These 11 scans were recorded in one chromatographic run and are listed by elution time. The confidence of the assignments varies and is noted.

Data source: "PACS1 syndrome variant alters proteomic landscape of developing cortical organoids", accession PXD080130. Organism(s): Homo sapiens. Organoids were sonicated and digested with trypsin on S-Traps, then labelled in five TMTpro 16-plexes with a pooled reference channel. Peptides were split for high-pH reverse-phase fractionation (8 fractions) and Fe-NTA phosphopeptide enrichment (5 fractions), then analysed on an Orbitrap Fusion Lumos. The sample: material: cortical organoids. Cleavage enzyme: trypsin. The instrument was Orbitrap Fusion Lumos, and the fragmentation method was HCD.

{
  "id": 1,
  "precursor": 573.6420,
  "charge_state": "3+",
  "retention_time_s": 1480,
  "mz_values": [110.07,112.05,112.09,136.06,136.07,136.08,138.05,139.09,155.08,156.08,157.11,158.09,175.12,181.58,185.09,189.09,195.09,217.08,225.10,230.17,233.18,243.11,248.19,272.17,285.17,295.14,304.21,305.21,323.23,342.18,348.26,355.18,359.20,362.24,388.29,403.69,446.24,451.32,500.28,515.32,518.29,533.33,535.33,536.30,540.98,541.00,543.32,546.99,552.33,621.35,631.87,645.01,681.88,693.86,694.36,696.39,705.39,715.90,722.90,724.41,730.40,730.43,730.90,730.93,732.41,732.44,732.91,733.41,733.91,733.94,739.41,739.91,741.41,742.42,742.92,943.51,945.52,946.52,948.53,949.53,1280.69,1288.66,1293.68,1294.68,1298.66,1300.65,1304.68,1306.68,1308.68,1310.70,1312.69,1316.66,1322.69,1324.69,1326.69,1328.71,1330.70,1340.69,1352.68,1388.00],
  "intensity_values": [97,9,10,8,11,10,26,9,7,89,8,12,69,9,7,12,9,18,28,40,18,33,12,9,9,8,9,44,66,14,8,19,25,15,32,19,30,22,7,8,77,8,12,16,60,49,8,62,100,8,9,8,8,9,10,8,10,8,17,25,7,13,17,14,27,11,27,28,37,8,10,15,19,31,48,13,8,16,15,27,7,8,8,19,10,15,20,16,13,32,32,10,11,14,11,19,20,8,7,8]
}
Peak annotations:
b3-H2O	518.29
y1	175.12
p-H3PO4^3	540.98
whole tag	305.21
y3	359.20
b3	536.30
b1	362.24
y3-NH3	342.18
y1-NH3	158.09
R-NH3 immonium	112.09
b7-H3PO4^2	631.87
b5^2	533.33
y1-H2O	157.11
y7-H3PO4^2	543.32
Best hit: (tmtpro)-GSSPK(tmtpro)QS(ph)PSR - 0.45; alternatively (tmtpro)-GSS(ph)PK(tmtpro)QSPSR - 0.40; alternatively (tmtpro)-GS(ph)SPK(tmtpro)QSPSR - 0.10

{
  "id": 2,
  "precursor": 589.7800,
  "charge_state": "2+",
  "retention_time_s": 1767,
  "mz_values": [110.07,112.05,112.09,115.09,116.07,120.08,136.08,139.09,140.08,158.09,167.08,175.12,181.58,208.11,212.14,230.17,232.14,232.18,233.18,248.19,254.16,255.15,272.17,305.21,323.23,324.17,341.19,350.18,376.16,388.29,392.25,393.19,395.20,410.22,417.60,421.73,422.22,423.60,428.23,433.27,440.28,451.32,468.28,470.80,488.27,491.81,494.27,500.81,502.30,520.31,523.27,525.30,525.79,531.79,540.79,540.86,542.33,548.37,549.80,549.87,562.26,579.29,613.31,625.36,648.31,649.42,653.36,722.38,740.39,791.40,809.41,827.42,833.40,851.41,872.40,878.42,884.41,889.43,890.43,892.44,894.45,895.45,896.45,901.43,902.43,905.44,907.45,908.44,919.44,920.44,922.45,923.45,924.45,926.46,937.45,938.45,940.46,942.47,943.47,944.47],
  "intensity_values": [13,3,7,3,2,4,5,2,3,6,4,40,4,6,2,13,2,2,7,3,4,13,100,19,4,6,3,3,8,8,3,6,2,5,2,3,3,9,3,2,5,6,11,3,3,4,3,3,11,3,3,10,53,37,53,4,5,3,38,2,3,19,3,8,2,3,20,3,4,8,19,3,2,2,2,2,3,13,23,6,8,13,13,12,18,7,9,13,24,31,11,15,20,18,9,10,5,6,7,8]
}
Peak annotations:
y2	272.17
p-H3PO4^2	540.79
y1	175.12
b3	653.36
whole tag	305.21
b5-H3PO4	809.41
y2-NH3	255.15
b1	468.28
b2	525.30
a3	625.36
R-NH3 immonium	112.09
y1-NH3	158.09
Y immonium	136.08
a1	440.28
y2-H2O	254.16
b4	740.39
y3-H3PO4	341.19
y6-H3PO4	613.31
y4-H3PO4	428.23
b4-H2O	722.38
Best hit: (tmtpro)-YGQSS(ph)PR - 0.99

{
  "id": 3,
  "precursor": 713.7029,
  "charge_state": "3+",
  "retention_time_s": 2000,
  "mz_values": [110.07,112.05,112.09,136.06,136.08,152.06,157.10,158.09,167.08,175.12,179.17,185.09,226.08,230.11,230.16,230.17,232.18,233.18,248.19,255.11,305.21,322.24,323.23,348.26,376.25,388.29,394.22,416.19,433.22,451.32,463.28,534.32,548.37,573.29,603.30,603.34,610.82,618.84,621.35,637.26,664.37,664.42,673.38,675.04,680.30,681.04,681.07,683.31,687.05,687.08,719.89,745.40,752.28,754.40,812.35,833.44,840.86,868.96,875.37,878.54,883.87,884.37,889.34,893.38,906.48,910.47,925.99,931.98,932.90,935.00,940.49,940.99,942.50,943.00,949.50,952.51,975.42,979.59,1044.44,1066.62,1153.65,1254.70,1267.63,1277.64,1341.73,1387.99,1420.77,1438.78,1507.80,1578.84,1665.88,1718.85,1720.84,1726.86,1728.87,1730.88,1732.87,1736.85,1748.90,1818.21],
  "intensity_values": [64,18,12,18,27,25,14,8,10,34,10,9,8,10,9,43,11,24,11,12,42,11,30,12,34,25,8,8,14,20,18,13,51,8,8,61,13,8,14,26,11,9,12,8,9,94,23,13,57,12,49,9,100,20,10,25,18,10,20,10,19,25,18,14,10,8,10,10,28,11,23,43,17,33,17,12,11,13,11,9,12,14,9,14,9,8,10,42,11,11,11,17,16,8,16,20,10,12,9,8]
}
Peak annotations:
p-H3PO4^3	681.04
b4-H3PO4	603.34
y2	548.37
y11^2	719.89
whole tag	305.21
y11	1438.78
b1	376.25
y14-H3PO4^2	833.44
y12-H3PO4^2	754.40
y1	451.32
b2	463.28
y9	1254.70
y6	979.59
b4-H2O	683.31
b3	534.32
R-NH3 immonium	112.09
y8	1153.65
a1	348.26
y14-H3PO4	1665.88
y12-H3PO4	1507.80
y13-H3PO4	1578.84
y11-H2O	1420.77
y5	878.54
y7	1066.62
y10	1341.73
y9-H2O^2	618.84
Best hit: (tmtpro)-ASAS(ph)PSTSSTSSRPK(tmtpro) - 0.95

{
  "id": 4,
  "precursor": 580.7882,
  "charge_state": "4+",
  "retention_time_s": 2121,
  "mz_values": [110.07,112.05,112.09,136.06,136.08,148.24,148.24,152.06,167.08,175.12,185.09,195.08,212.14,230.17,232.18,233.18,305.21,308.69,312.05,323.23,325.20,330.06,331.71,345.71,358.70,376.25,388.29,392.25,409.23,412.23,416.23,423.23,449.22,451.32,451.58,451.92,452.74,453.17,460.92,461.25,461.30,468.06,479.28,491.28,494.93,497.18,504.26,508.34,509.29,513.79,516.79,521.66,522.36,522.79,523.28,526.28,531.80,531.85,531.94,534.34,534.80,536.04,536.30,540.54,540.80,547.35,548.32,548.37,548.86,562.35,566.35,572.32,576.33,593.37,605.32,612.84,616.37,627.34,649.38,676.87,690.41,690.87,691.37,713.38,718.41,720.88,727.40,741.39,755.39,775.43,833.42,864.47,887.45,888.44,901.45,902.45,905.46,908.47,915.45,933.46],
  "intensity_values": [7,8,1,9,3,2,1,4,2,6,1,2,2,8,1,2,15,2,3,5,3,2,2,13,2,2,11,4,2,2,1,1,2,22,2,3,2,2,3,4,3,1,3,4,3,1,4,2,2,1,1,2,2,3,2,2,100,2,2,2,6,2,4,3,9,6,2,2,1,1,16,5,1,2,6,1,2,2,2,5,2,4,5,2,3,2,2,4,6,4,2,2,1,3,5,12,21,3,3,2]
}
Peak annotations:
y1	451.32
y2	566.35
whole tag	305.21
H immonium	110.07
b8-H3PO4^2	534.80
b12-H3PO4^2	755.39
b4-H3PO4	605.32
b11-H3PO4^2 M+1	691.37
b3	536.30
b6-H3PO4	775.43
b11-H3PO4^2	690.87
b1	392.25
b2	479.28
b5-H3PO4	718.41
y3-CH4SO	649.38
y3	713.38
R-NH3 immonium	112.09
Best hit: (tmtpro)-SSGS(ph)LGHRPSQEM(ox)DK(tmtpro) - 0.98

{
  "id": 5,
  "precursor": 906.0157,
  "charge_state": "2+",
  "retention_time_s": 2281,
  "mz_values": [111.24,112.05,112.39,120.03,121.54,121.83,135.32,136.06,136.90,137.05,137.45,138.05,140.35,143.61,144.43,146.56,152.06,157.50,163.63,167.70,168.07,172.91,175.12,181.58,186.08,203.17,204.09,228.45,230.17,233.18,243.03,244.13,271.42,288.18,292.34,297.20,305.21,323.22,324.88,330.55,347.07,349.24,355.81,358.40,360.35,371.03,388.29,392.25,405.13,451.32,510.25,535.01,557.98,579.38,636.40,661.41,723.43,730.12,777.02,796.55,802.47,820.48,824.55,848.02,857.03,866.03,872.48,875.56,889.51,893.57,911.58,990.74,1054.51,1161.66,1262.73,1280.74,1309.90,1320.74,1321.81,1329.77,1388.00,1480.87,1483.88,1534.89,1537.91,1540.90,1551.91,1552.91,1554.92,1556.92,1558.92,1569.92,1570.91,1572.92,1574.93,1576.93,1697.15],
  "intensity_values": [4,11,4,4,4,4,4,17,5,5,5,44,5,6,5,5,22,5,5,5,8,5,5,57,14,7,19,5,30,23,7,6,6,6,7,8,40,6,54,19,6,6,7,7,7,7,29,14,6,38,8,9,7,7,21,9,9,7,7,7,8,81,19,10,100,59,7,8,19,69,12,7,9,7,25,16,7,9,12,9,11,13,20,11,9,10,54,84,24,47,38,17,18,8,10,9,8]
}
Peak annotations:
p-H3PO4^2	857.03
y5	820.48
b3-H3PO4	893.57
whole tag	305.21
y1	451.32
b7-H3PO4	1262.73
y3	636.40
b2	824.55
y6-H3PO4	889.51
b1	392.25
y7-H3PO4	1321.81
y7-H3PO4^2	661.41
y4	723.43
y5-H2O	802.47
y2	579.38
a2	796.55
Best hit: (tmtpro)-SK(tmtpro)S(ph)PSGQK(tmtpro) - 0.99

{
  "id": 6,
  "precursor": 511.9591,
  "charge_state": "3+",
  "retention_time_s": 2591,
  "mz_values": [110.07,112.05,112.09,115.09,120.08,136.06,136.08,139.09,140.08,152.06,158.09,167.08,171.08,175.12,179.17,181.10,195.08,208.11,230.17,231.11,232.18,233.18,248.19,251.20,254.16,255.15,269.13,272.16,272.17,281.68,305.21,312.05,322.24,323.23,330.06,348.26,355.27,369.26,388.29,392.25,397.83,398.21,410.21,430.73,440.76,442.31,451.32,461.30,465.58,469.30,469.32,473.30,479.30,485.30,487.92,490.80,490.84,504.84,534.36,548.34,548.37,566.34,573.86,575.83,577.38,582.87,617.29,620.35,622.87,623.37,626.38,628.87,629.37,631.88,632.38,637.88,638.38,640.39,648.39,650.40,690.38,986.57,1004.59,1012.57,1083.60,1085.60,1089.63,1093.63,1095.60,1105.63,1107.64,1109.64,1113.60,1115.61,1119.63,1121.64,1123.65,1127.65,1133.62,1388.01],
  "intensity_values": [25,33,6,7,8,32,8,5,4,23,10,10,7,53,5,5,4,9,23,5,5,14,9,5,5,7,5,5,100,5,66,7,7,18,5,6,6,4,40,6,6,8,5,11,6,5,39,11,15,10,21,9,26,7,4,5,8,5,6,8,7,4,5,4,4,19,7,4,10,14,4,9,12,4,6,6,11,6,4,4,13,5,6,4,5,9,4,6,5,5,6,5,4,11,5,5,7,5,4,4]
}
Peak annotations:
y2	272.17
whole tag	305.21
y1	175.12
p-H3PO4^3	479.30
b3^2	469.32
b6-H3PO4^2	582.87
y1-NH3	158.09
y2-NH3	255.15
R-NH3 immonium	112.09
y2-H2O	254.16
b4^2	504.84
b1^2	369.26
Best hit: (tmtpro)-K(tmtpro)LSASS(ph)PR - 0.95

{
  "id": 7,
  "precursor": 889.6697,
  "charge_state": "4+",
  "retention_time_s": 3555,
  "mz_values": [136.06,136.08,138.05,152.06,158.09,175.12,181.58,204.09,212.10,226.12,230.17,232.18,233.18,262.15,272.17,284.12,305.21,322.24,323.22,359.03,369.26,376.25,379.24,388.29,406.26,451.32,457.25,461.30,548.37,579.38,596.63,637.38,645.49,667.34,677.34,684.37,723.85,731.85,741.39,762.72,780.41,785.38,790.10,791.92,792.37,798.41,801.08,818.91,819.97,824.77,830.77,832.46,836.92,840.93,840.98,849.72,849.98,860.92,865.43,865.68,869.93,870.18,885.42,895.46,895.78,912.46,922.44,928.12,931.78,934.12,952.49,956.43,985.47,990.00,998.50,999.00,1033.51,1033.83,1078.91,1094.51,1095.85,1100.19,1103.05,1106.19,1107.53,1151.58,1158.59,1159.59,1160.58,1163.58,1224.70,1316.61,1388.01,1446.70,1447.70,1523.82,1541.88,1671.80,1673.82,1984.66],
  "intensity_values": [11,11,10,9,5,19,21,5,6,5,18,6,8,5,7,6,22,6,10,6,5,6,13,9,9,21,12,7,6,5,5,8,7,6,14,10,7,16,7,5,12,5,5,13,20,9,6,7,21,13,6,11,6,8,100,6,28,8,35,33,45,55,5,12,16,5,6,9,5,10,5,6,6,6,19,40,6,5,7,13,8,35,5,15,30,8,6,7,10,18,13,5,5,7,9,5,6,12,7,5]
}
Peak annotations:
y21^2 M+1	999.00
whole tag	305.21
b5	792.37
y21^2	998.50
y1	175.12
y13	1163.58
b11-H3PO4^2	731.85
b4	677.34
y9	895.46
y18	1671.80
Y immonium	136.08
y6	684.37
y16 M+1	1447.70
y8	798.41
y16^2	723.85
y24-H3PO4^2	1159.59
y16	1446.70
y7	741.39
b21^3	849.72
int PGE	284.12
y6-NH3	667.34
int GPG	212.10
b1	376.25
y1-NH3	158.09
y10	952.49
p-NH3^4	885.42
y2	262.15
Best hit: (tmtpro)-AEGDDYGQPRS(ph)PARPQPGEGPGGPGGPPEVSR - 0.98

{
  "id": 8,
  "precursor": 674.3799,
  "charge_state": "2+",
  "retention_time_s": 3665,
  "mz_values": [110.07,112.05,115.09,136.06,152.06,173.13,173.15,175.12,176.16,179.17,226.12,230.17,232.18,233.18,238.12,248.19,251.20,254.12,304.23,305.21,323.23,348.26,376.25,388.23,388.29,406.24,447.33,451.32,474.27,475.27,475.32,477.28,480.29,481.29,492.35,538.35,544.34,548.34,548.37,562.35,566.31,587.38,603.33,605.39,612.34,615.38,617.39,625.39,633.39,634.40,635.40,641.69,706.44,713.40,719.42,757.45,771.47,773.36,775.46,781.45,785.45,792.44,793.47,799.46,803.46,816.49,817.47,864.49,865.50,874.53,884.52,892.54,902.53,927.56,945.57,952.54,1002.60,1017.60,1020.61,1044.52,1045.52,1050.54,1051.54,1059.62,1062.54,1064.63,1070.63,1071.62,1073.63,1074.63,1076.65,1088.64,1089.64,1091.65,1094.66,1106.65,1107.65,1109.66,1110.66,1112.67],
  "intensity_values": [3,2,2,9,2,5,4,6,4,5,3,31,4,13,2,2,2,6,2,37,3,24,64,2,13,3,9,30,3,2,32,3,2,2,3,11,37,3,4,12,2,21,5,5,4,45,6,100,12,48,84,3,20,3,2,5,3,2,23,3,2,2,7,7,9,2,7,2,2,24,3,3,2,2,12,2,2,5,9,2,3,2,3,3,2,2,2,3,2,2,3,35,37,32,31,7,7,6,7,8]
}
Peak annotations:
p-H3PO4^2	625.39
y3	635.40
b1	376.25
b4-H3PO4	615.38
whole tag	305.21
b3-H3PO4	544.34
b2	475.32
y1	451.32
a1	348.26
y6-H3PO4	874.53
y5-H3PO4	775.46
y4	706.44
y2	538.35
a2	447.33
b6-H3PO4	799.46
y3-H2O	617.39
y5-H3PO4^2	388.23
Best hit: (tmtpro)-AVS(ph)APSK(tmtpro) - 0.99

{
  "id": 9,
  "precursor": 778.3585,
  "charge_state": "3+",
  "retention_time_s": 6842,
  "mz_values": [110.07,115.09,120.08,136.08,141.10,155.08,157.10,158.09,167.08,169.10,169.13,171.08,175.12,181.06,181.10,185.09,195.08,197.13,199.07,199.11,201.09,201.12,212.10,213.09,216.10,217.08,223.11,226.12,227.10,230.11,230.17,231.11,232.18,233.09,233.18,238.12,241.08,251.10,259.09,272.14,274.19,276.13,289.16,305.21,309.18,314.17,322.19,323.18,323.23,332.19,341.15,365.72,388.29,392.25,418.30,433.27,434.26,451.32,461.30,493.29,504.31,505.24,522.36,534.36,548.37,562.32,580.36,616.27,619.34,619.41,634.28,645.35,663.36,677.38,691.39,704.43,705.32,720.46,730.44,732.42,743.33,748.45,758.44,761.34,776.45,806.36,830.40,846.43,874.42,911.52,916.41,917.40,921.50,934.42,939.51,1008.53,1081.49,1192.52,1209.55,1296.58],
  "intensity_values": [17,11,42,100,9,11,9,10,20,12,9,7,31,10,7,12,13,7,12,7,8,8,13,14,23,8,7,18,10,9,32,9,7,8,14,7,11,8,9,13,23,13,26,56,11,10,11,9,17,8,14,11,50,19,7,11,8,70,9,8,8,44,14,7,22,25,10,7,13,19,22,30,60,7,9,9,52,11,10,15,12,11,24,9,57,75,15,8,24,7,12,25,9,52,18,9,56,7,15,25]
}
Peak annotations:
Y immonium	136.08
y7	806.36
b4-H3PO4	663.36
b5-H3PO4	776.45
whole tag	305.21
y9	1081.49
y6	705.32
y8	934.42
y4	505.24
F immonium	120.08
y1	175.12
y2	289.16
b3-H3PO4	562.32
y11	1296.58
y8-NH3	917.40
b5	874.42
int SQ	216.10
y5	634.28
b1	392.25
b6-H3PO4	939.51
y10	1209.55
int QT-H2O	212.10
y2-NH3	272.14
int QF	276.13
y8-H2O	916.41
int ES-H2O	199.07
b4-H2O	743.33
y1-NH3	158.09
b4	761.34
int QT	230.11
int YS-H2O	233.09
a5	846.43
b2	493.29
int ES	217.08
int YS	251.10
int AE	201.09
y5-H2O	616.27
y10-NH3	1192.52
int YS-CO	223.11
Best hit: (tmtpro)-STS(ph)TLYSQFQTAESENR - 0.80; alternatively (tmtpro)-ST(ph)STLYSQFQTAESENR - 0.10; alternatively (tmtpro)-STST(ph)LYSQFQTAESENR - 0.10

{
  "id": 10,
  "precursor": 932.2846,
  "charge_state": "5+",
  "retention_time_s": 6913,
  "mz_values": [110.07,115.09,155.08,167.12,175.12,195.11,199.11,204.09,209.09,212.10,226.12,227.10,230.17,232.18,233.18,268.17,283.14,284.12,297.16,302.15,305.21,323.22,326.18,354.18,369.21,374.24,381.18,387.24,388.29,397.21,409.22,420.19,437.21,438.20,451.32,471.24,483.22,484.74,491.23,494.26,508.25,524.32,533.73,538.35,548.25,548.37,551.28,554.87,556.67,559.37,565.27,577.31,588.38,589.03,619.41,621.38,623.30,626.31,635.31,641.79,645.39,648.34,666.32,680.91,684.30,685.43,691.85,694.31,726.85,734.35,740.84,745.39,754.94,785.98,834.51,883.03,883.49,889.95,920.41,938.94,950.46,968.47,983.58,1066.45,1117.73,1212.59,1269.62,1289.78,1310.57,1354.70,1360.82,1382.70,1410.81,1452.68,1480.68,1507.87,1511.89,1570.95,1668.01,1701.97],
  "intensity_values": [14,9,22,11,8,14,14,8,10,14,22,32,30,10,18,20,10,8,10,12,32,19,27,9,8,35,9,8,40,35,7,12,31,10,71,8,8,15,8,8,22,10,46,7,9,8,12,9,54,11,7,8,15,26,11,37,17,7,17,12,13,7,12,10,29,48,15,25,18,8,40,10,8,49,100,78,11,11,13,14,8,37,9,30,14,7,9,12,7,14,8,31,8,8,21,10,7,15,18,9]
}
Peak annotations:
y10^2	834.51
y11^2	883.03
y1	451.32
y10^3	556.67
y9^2	785.98
y3	685.43
b7^2	533.73
b11^2	740.84
y12^3	621.38
b7-H3PO4	968.47
int PGLE	397.21
whole tag	305.21
int EP	227.10
int PGGPQ	437.21
b11-H3PO4	1382.70
b7	1066.45
b10^2	684.30
y11^3	589.03
int PGGPQA	508.25
int PG	155.08
int PQ	226.12
b11	1480.68
int GLP	268.17
y10	1668.01
int PGLEPE	623.30
b10-H3PO4^2	635.31
y9	1570.95
y2	588.38
b7-H3PO4^2	484.74
b11-H3PO4^2	691.85
b15^2	938.94
H immonium	110.07
int EP-CO	199.11
int PP	195.11
y4	1117.73
int PGG	212.10
y6^2	645.39
int PFG	302.15
int PPLAGD	551.28
y6	1289.78
y4^2	559.37
int PP-CO	167.12
b15-H3PO4^2	889.95
y7^2	680.91
int PQA	297.16
y9^3	524.32
int EP-H2O	209.09
int GPQ	283.14
int PEPGG	438.20
int GPQA	354.18
b10-H3PO4	1269.62
int PEPG	381.18
int PQAGE	483.22
y7	1360.82
int GEP	284.12
int PGLEP	494.26
a11	1452.68
b9-H3PO4	1212.59
b9	1310.57
Best hit: (tmtpro)-S(ph)PSHSGEPFGLPGLEPEPGGPQAGEPPPPLAGDK(tmtpro)PHK(tmtpro) - 0.75; alternatively (tmtpro)-SPS(ph)HSGEPFGLPGLEPEPGGPQAGEPPPPLAGDK(tmtpro)PHK(tmtpro) - 0.10; alternatively (tmtpro)-SPSHS(ph)GEPFGLPGLEPEPGGPQAGEPPPPLAGDK(tmtpro)PHK(tmtpro) - 0.05

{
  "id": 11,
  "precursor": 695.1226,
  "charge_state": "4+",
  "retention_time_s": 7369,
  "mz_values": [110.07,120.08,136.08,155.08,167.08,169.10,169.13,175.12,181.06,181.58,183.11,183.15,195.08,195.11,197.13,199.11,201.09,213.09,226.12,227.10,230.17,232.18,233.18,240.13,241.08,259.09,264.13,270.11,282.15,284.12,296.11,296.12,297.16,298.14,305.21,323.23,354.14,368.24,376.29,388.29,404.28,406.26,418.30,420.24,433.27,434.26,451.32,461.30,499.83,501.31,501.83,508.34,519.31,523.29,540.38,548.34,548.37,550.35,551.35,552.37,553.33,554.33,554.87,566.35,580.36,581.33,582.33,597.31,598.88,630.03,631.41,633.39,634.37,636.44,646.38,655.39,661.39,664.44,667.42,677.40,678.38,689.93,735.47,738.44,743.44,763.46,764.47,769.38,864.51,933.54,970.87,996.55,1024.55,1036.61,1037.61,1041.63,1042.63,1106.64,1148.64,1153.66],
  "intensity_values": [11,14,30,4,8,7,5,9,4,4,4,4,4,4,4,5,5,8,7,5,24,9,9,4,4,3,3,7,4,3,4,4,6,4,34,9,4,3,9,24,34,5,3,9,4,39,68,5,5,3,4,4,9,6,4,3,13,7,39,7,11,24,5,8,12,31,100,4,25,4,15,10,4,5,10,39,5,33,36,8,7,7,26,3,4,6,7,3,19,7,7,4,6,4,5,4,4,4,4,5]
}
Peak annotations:
y1	451.32
b2	551.35
b1	404.28
whole tag	305.21
b3	664.44
Y immonium	136.08
b4	735.47
y5^2	598.88
b5	864.51
int PTK(tmtpro)	631.41
F immonium	120.08
y6-H3PO4^2	633.39
a1	376.29
y2	566.35
y4^2	550.35
y7-H3PO4^2	689.93
b6	1024.55
y3^2	499.83
a3	636.44
a6	996.55
y2-H2O	548.34
Best hit: (tmtpro)-VFLAEC(cam)YNLS(ph)PTK(tmtpro)DK(tmtpro) - 0.99